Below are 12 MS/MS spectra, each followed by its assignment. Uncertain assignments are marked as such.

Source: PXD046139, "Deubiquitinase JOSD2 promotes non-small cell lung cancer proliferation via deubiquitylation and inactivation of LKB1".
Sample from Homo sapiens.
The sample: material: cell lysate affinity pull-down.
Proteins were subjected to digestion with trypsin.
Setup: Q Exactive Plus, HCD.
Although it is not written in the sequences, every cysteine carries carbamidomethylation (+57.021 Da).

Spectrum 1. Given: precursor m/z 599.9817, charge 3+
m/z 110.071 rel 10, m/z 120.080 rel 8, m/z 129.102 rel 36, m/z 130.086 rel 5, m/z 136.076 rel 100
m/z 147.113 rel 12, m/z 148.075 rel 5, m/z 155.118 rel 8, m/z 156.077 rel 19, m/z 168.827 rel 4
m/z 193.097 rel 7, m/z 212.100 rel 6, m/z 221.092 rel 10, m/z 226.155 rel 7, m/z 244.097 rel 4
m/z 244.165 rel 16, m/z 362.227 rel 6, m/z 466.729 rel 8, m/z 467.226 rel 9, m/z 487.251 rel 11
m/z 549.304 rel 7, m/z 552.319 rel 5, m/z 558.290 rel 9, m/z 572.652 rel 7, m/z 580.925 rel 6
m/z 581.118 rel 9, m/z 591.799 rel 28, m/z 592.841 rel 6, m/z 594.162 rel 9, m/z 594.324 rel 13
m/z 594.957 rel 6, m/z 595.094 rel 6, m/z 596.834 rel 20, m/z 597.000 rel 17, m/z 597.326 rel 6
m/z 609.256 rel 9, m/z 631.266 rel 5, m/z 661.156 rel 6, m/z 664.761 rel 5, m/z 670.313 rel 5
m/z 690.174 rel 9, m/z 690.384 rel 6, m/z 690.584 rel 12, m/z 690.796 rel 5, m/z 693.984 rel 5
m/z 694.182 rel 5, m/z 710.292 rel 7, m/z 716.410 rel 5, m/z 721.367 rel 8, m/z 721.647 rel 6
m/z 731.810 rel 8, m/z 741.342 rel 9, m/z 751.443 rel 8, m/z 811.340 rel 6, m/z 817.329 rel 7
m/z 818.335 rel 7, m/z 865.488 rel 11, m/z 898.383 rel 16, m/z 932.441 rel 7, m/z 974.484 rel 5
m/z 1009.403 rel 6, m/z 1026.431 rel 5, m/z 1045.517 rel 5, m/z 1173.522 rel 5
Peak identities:
ion	m/z
H immonium	110.071
y1-H2O	129.102
y1-NH3	130.086
Y immonium	136.076
y1	147.113
y2-H2O	226.155
y2	244.165
y9 2+	466.729
y9 2+ isotope	467.226
y5	487.251
y6	558.290
b7	751.443
b8	865.488
y9	932.441
Candidates:
- KVHVSTVNPNYAGGEPK via the M+1 peak (prob. 0.90)
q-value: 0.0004
Species: Homo sapiens
Measured neutral mass: 1796.923 Da (M+1 peak)

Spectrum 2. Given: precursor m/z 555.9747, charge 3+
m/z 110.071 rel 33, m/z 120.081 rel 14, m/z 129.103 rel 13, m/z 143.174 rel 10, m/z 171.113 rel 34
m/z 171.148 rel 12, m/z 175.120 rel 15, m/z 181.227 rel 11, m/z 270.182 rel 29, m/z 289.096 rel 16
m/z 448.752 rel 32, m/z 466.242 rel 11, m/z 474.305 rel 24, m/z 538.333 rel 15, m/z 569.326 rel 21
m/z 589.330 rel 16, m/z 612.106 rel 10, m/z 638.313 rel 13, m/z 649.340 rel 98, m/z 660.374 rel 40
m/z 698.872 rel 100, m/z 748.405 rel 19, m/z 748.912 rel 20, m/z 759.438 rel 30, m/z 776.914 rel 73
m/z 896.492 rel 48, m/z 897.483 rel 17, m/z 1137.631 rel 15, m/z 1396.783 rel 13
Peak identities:
ion	m/z
H immonium	110.071
b2	171.113
y1	175.120
b3	270.182
int(CGA)	289.096
y8 2+	448.752
y4	474.305
y11 2+	569.326
y5	589.330
y12 2+	649.340
y6	660.374
y13 2+	698.872
y14 2+	748.405
y14 2+ isotope	748.912
y7	759.438
y15 2+	776.914
y8	896.492
y11	1137.631
Candidates:
- LGVVCGALHVADVSLR (prob. 0.99)
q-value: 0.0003
Species: Homo sapiens
Measured neutral mass: 1664.902 Da

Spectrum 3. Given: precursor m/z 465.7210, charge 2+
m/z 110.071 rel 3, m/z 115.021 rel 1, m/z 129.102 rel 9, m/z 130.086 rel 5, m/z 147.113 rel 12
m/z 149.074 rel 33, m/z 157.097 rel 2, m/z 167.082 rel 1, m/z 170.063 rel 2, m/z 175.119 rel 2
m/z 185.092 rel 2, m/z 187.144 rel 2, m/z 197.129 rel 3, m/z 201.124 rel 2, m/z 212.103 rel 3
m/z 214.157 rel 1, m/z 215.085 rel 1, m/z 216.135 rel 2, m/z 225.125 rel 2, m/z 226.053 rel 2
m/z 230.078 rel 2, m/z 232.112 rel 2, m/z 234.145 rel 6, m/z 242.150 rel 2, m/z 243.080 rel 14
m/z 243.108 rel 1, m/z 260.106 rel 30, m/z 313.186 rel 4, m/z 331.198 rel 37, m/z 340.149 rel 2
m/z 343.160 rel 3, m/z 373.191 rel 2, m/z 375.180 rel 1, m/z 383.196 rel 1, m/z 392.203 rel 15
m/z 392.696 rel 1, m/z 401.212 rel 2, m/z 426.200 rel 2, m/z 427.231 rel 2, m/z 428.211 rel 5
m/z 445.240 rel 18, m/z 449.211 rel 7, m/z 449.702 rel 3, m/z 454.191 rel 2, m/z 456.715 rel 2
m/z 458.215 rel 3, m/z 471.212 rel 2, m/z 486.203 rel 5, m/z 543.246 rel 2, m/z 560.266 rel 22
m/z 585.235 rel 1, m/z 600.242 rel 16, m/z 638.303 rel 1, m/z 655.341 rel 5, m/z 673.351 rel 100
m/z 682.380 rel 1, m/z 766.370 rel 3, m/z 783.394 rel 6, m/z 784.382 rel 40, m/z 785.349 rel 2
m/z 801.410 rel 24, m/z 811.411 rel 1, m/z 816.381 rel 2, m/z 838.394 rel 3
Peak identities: none made
Candidates: no peptide assigned
Measured neutral mass: 929.427 Da

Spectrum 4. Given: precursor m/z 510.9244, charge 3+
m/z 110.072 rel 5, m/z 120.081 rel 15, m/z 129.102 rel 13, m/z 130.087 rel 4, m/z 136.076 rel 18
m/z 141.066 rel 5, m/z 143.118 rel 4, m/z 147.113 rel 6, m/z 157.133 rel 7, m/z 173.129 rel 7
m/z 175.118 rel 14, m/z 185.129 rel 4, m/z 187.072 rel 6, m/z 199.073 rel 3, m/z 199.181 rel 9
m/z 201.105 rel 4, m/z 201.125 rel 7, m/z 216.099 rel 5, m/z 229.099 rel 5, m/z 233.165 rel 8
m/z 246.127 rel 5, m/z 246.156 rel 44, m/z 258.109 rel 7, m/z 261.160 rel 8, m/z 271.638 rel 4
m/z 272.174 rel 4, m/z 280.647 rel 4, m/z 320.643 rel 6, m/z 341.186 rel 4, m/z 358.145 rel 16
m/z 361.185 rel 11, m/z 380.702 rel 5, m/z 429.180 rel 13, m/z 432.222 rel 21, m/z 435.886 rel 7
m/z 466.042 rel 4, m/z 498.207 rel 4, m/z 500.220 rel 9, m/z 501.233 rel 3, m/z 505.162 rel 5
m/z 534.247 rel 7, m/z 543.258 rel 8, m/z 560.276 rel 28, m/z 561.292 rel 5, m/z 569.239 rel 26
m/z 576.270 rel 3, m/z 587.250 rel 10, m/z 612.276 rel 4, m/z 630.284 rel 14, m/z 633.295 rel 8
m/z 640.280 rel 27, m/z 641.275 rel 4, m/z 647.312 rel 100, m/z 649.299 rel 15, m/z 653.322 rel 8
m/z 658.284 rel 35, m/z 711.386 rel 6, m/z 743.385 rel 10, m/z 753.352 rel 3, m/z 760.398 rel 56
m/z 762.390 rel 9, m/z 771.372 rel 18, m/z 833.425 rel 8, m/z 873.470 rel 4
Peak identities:
ion	m/z
int(AI-CO)	157.133
int(LS-CO)	173.129
y1	175.118
int(AI)	185.129
int(AD)	187.072
a2	201.105
int(LS)	201.125
int(SQ)	216.099
b2	229.099
y2	246.156
int(ADA)	258.109
y5-H2O 2+	271.638
y5 2+	280.647
b3	358.145
y3	361.185
y7 2+	380.702
b4	429.180
y4	432.222
b5	500.220
y5-NH3	543.258
y5	560.276
b6-H2O	569.239
b6	587.250
y6-NH3	630.284
b7-H2O	640.280
y6	647.312
b7	658.284
b8-H2O	753.352
y7	760.398
b8	771.372
y8	873.470
Candidates:
- PMEAASAILSQADAR (prob. 0.99)
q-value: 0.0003
Species: Homo sapiens
Measured neutral mass: 1529.751 Da

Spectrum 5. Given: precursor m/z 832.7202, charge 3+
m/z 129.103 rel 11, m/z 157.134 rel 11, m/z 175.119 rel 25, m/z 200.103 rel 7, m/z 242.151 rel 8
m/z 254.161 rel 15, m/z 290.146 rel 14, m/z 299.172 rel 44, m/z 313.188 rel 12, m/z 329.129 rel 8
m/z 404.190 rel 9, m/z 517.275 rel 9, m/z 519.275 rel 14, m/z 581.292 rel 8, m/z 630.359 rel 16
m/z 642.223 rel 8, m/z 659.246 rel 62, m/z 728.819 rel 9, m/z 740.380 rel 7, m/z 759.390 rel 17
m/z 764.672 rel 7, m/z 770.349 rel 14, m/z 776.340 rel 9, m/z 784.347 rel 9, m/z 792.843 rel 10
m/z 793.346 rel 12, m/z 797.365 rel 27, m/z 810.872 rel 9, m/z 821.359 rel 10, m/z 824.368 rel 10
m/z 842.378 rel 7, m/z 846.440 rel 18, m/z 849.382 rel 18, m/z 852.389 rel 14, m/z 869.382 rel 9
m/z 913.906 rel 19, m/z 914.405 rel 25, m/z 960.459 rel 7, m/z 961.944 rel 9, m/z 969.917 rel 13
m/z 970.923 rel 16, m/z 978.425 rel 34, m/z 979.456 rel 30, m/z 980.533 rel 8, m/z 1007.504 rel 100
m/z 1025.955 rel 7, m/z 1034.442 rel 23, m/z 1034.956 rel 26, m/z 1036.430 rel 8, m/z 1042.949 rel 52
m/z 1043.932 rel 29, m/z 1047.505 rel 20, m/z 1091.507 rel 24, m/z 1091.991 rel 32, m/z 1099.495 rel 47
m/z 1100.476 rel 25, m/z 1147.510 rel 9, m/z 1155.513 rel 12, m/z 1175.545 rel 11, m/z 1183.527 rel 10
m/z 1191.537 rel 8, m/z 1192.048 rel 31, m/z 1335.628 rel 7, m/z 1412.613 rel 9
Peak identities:
ion	m/z
y1	175.119
y2	290.146
b3	299.172
y3	404.190
y4	517.275
y5	630.359
y6	759.390
y13 2+	792.843
y13 2+ isotope	793.346
y7	846.440
y14 2+	849.382
y15 2+	913.906
y15 2+ isotope	914.405
y8	960.459
y16-NH3 2+	969.917
y16 2+	978.425
y17-NH3 2+	1034.442
y17 2+	1042.949
y9	1047.505
y18 2+	1099.495
y20-NH3 2+	1183.527
y20 2+	1192.048
Candidates:
- LGQLEEELEEEQSNSELLNDR with a sodium ion in place of a proton (+21.982 Da) (unlocalised) (prob. 0.90)
Species: Homo sapiens
Measured neutral mass: 2495.139 Da

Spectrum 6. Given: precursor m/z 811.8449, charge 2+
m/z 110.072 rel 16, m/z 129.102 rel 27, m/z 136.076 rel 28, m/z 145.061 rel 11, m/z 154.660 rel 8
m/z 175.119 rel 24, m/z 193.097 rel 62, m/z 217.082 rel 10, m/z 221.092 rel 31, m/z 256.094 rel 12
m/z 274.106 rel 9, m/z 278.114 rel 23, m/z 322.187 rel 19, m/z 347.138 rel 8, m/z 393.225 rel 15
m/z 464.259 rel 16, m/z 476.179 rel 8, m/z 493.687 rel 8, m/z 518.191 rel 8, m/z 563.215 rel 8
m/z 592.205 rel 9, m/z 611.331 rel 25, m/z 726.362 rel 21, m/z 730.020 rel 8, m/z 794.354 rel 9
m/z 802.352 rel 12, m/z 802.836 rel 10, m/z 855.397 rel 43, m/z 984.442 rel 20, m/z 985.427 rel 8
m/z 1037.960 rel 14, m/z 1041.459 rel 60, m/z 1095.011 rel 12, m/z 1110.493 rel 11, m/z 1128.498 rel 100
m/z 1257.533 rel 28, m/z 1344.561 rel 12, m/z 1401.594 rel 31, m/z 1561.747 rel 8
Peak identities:
ion	m/z
Y immonium	136.076
int(GS)	145.061
y1	175.119
a2	193.097
int(SE)	217.082
b2	221.092
b3	278.114
y2	322.187
b4-H2O	347.138
y3	393.225
y4	464.259
b5-H2O	476.179
b6-H2O	563.215
y5	611.331
y6	726.362
prec-NH3 2+	802.836
y7	855.397
y8	984.442
y9	1041.459
y10-H2O	1110.493
y10	1128.498
y11	1257.533
y12	1344.561
y13	1401.594
Candidates:
- GYGSESGEEDFAAFR via the M+1 peak (prob. 0.99)
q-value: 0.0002
Species: Homo sapiens
Measured neutral mass: 1621.675 Da (M+1 peak)

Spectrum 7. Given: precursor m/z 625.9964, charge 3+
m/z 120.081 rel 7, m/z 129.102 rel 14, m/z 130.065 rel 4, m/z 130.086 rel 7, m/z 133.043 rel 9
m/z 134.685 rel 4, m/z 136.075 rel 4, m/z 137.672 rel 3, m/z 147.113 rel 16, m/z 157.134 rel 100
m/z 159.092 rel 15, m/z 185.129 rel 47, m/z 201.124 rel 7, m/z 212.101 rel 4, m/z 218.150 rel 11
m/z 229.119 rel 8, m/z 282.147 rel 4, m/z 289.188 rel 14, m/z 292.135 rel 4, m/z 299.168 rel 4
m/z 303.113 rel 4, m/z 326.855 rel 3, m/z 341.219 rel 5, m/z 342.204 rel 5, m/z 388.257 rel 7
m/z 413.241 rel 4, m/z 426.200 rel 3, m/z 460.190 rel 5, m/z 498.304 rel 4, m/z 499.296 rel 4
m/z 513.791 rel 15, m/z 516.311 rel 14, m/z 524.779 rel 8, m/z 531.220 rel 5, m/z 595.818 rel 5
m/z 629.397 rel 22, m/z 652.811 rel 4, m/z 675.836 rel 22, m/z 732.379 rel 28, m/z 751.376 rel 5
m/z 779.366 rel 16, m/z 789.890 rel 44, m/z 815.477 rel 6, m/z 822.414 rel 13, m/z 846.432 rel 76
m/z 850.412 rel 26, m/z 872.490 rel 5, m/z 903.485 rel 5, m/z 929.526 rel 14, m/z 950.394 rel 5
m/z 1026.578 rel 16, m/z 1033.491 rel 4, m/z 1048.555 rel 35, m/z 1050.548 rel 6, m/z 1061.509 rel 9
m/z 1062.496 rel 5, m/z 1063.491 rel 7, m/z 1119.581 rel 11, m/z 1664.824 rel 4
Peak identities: none made
Candidates: no peptide assigned
Measured neutral mass: 1874.967 Da

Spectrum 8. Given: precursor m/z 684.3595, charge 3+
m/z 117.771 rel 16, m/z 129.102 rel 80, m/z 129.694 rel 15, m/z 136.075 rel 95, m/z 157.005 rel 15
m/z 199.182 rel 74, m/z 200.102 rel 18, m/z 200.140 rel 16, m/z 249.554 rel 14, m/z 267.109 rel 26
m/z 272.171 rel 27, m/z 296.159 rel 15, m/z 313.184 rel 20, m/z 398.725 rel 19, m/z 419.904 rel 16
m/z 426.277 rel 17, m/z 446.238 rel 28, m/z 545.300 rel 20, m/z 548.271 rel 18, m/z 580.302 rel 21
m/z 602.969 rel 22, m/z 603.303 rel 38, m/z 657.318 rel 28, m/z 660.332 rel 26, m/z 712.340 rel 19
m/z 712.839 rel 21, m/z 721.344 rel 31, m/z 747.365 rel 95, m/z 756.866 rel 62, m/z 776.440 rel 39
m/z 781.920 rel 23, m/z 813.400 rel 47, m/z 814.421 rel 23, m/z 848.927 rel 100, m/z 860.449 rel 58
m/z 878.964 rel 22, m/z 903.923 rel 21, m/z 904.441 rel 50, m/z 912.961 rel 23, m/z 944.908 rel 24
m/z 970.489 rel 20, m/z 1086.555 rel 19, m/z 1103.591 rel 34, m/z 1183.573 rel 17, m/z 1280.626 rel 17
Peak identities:
ion	m/z
Y immonium	136.075
a2	199.182
int(QA)	200.102
y2	272.171
b4	426.277
y10 2+	657.318
y11-H2O 2+	712.340
y11-NH3 2+	712.839
y11 2+	721.344
y12 2+	756.866
y13 2+	813.400
y14 2+	848.927
y15-NH3 2+	904.441
y15 2+	912.961
Candidates:
- LLQALAQYQN(+0.98)HLQEQPR (prob. 0.50)
- LLQALAQYQNHLQ(+0.98)EQPR (prob. 0.15)
- LLQALAQYQNHLQEQ(+0.98)PR (prob. 0.15)
- LLQALAQYQ(+0.98)NHLQEQPR (prob. 0.10)
The peaks do not settle the modification site.
Species: Homo sapiens
Measured neutral mass: 2050.057 Da

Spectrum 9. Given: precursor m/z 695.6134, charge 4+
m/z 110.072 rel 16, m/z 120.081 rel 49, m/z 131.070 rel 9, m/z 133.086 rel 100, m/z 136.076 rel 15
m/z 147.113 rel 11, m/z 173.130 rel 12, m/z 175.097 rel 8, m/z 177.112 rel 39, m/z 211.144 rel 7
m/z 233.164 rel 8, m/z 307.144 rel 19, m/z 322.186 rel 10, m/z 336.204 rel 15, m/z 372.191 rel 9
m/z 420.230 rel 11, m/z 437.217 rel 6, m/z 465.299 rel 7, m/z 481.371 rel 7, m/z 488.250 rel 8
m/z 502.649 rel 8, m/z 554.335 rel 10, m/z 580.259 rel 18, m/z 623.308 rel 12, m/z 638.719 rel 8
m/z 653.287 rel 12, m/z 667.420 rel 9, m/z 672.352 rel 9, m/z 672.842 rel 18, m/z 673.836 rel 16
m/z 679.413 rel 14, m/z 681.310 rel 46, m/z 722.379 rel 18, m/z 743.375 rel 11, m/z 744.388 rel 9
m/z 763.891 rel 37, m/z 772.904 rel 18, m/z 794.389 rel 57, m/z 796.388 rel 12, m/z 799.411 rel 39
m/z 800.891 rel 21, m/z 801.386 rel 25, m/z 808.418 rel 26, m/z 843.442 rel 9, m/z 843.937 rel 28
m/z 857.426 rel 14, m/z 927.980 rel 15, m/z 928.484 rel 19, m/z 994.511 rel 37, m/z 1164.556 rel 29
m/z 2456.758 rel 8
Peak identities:
ion	m/z
H immonium	110.072
y1	147.113
y2	307.144
b3	336.204
y3	420.230
y4	580.259
b11 2+	623.308
b12 2+	672.842
y5	681.310
b13 2+	722.379
b14-H2O 2+	763.891
b14 2+	772.904
y6	794.389
b15-H2O 2+	799.411
b15 2+	808.418
b16 2+	843.937
b18-H2O 2+	927.980
b18-NH3 2+	928.484
y8	994.511
Candidates:
- VVHLLN(+0.98)DQHMGVVTAAVSLITCLCK (prob. 0.75)
- VVHLLNDQ(+0.98)HMGVVTAAVSLITCLCK (prob. 0.15)
The peaks do not settle the modification site.
Species: Homo sapiens
Measured neutral mass: 2778.424 Da

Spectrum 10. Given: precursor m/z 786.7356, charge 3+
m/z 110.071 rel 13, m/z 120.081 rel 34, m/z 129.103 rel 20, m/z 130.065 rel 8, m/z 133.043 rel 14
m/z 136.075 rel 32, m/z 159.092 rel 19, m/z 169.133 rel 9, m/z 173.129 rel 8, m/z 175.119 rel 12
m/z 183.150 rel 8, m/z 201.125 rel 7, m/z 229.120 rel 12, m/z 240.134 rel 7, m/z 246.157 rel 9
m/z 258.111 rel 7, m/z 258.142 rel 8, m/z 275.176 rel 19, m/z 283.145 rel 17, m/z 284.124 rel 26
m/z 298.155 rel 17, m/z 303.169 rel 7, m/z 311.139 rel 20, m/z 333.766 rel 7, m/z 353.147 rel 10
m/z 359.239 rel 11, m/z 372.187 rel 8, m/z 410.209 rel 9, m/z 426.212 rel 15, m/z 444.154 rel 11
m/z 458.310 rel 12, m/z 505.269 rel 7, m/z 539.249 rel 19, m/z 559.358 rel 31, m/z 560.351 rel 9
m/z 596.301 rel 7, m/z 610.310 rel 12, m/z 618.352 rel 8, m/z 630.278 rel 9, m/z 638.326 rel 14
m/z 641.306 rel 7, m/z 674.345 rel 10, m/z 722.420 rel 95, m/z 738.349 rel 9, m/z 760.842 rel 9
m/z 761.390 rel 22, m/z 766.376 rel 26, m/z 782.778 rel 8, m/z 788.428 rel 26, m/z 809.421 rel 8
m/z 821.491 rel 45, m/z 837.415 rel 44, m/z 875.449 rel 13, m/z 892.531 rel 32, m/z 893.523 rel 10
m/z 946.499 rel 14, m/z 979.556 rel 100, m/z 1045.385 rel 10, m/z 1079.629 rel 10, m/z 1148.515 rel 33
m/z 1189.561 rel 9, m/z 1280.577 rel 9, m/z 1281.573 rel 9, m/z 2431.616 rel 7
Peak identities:
ion	m/z
F immonium	120.081
C(cam) immonium	133.043
Y immonium	136.075
int(TV-CO)	173.129
y1	175.119
int(TV)	201.125
int(VE)	229.120
int(APA)	240.134
y2	246.157
a2	283.145
int(PAD)	284.124
b2	311.139
y3	359.239
b3	410.209
int(PADC)	444.154
y4	458.310
b4	539.249
y5	559.358
b5	638.326
y6	722.420
y14 2+	761.390
b6	766.376
a7	809.421
y7	821.491
b7	837.415
y8	892.531
y9	979.556
b11	1280.577
b11 isotope	1281.573
Candidates:
- YFVEVQAPADCVSAVYTVLAR (prob. 0.99)
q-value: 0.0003
Species: Homo sapiens
Measured neutral mass: 2357.185 Da

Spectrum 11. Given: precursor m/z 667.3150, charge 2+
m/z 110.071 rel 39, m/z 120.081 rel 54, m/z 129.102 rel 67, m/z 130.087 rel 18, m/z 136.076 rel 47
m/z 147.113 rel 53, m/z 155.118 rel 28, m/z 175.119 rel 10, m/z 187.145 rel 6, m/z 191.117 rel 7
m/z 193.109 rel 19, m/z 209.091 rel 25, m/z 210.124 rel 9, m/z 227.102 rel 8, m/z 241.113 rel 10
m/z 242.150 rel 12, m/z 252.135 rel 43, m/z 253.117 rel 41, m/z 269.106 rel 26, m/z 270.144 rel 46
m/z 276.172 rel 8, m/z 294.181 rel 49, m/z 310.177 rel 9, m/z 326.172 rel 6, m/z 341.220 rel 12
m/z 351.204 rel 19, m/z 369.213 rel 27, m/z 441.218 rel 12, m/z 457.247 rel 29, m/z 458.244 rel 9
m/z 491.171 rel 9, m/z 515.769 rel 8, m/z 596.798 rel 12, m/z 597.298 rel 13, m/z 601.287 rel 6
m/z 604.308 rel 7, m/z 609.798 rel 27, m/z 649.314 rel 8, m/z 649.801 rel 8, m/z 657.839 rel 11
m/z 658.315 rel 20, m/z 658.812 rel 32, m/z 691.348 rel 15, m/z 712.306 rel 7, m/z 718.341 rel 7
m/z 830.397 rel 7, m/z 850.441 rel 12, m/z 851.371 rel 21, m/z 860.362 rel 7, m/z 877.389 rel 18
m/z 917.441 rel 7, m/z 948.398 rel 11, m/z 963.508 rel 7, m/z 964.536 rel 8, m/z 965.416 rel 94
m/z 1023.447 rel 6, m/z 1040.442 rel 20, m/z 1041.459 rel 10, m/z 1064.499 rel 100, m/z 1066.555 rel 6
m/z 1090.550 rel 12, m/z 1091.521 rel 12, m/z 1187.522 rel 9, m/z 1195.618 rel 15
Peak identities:
ion	m/z
F immonium	120.081
y1-H2O	129.102
y1-NH3	130.087
Y immonium	136.076
y1	147.113
a2	242.150
b2-H2O	252.135
b2-NH3	253.117
b2	270.144
y2-H2O	276.172
y2	294.181
a3	341.220
b3-H2O	351.204
b3	369.213
y3	457.247
y9 2+	596.798
y9 2+ isotope	597.298
y4	604.308
prec-H2O 2+	658.315
prec-NH3 2+	658.812
y5	691.348
b6-H2O	712.306
y6	851.371
b7-NH3	860.362
b7	877.389
y7-NH3	948.398
y7	965.416
b8	1040.442
y8	1064.499
b9	1187.522
Candidates:
- (+26.02)-DKVNCSFYFK (prob. 0.80)
- something unlisted (prob. 0.20)
Measured neutral mass: 1332.615 Da

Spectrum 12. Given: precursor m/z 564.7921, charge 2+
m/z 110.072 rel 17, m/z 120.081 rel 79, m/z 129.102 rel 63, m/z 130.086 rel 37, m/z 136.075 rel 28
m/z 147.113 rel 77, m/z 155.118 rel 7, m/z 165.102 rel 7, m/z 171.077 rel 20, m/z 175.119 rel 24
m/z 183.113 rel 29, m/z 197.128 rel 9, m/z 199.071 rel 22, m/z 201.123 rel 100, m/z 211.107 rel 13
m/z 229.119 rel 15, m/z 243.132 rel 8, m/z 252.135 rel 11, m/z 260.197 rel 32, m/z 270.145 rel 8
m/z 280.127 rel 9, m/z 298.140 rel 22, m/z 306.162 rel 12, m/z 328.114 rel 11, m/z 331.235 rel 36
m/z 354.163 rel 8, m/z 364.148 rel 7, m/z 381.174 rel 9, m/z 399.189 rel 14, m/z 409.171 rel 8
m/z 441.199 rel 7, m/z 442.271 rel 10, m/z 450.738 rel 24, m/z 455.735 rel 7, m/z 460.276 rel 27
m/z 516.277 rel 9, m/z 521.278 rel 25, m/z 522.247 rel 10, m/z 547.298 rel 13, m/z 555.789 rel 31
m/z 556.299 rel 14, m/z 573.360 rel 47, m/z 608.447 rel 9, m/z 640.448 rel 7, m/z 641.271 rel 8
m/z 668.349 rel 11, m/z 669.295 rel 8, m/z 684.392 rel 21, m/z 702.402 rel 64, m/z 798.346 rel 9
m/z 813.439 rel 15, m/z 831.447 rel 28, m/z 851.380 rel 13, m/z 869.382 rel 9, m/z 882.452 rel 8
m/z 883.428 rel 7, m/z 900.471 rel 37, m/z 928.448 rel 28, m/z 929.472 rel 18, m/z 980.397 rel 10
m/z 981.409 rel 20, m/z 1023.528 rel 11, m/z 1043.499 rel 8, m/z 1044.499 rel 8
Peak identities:
ion	m/z
y1-H2O	129.102
y1-NH3	130.086
y1	147.113
int(LS(-18.01)-CO)	155.118
int(LS(-18.01)-H2O)	165.102
int(S(-18.01)E-CO)	171.077
int(LS(-18.01))	183.113
int(S(-18.01)E)	199.071
a2	201.123
b2-H2O	211.107
b2	229.119
int(EL)	243.132
y2	260.197
a3	270.145
b3-H2O	280.127
b3	298.140
int(S(-18.01)EE)	328.114
y3	331.235
b4-H2O	409.171
int(LS(-18.01)EE)	441.199
y4-H2O	442.271
y8 2+	450.738
y4	460.276
prec-H2O 2+	555.789
y5	573.360
y6-H2O	684.392
y6	702.402
b7	798.346
y7-H2O	813.439
y7	831.447
b8-H2O	851.380
b8	869.382
y8-H2O	882.452
y8	900.471
Candidates:
- DLS(-18.01)EELEALK (prob. 0.90)
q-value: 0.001
Species: Homo sapiens
Measured neutral mass: 1127.570 Da